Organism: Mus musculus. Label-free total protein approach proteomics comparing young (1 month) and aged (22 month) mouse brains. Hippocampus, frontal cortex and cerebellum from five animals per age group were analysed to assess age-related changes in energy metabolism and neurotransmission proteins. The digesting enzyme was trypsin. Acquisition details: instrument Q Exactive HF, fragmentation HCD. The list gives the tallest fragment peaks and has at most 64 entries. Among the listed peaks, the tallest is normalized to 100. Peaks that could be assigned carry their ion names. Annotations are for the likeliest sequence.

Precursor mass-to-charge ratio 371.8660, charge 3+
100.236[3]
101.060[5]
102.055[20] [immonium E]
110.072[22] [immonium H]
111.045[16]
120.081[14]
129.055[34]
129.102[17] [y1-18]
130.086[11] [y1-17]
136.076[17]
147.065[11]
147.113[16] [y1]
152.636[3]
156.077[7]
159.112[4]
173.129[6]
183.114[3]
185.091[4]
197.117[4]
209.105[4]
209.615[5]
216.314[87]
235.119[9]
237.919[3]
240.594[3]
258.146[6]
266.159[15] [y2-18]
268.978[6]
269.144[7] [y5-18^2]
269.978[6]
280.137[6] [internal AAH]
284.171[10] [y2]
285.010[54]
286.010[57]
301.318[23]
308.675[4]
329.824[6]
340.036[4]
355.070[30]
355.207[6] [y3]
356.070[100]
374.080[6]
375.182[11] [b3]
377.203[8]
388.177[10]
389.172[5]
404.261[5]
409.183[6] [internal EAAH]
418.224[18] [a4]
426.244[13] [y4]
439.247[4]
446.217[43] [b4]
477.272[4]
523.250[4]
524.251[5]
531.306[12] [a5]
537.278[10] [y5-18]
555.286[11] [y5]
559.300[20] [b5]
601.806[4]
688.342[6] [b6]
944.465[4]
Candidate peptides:
#1 MRSALEAAHK [99%]
Elemental formula: C46H80N16O14S
Calculated monoisotopic mass: 1112.5761 Da
Error: +0.1 ppm
Intensity explained: 32%
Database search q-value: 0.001
Order not shown by the fragments: M1-S3